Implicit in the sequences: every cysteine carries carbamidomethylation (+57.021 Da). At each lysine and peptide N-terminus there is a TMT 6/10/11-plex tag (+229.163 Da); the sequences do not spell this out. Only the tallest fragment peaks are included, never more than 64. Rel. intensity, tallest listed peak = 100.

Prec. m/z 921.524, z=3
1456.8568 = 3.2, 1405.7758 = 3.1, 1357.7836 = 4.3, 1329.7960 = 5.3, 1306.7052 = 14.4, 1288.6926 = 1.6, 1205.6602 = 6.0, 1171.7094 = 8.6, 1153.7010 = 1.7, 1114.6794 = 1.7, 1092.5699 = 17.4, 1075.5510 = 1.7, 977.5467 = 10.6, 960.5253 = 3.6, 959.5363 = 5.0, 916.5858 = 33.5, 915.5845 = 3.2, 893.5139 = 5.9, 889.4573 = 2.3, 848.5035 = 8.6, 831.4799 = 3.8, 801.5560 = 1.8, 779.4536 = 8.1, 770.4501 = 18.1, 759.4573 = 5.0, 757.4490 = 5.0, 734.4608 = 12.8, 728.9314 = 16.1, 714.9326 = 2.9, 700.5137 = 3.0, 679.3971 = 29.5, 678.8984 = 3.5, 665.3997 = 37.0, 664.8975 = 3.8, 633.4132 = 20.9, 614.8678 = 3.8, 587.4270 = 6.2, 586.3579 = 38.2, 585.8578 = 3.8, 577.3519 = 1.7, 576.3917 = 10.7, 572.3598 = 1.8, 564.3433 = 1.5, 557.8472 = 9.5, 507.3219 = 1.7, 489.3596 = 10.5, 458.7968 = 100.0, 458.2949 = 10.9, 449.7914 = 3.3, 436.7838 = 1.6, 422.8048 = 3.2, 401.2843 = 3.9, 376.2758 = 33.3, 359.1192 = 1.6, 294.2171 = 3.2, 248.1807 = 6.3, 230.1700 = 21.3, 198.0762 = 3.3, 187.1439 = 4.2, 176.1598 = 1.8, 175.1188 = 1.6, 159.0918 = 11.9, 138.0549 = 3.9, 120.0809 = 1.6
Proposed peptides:
1) KLTDPTGWVTIDENTGSIK: very high, 99%
Modified residues: only the fixed ones
Backbone bonds with an ion: 18 of 18
Source protein: Desmocollin-2 (DSC2, Q02487)
Taxon: Homo sapiens
Assigned peaks: 159.0918 (imm. W); 230.1700 (cleaved tag); 294.2171 (b1(2+)); 359.1192 (int. DEN); 376.2758 (y1); 401.2843 (b3(2+)); 449.7914 (b4-H2O(2+)); 458.7968 (b4(2+)); 489.3596 (y2); 507.3219 (b5(2+)); 557.8472 (b6(2+)); 576.3917 (y3); 577.3519 (b7-H2O(2+)); 586.3579 (b7(2+)); 587.4270 (b1); 633.4132 (y4); 679.3971 (b8(2+)); 700.5137 (b2); 728.9314 (b9(2+)); 734.4608 (y5); 770.4501 (b10-H2O(2+)); 779.4536 (b10(2+)); 801.5560 (b3); 831.4799 (y6-NH3); 848.5035 (y6); 893.5139 (b12(2+)); 916.5858 (b4); 959.5363 (y7-H2O); 960.5253 (y7-NH3); 977.5467 (y7); 1075.5510 (y8-NH3); 1092.5699 (y8); 1114.6794 (b6); 1153.7010 (b7-H2O); 1171.7094 (b7); 1205.6602 (y9); 1288.6926 (y10-H2O); 1306.7052 (y10); 1329.7960 (a8); 1357.7836 (b8); 1405.7758 (y11); 1456.8568 (b9)

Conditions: Source species: Homo sapiens. Sample details: material: lung tissue; clinical group: never-smoker lung adenocarcinoma without EGFR or ALK alteration; extract: tryptic peptides, high-pH reversed-phase fraction, global proteome; fraction: 11. Digestion was done with trypsin. The spectra come from Q Exactive, and fragmentation was by HCD.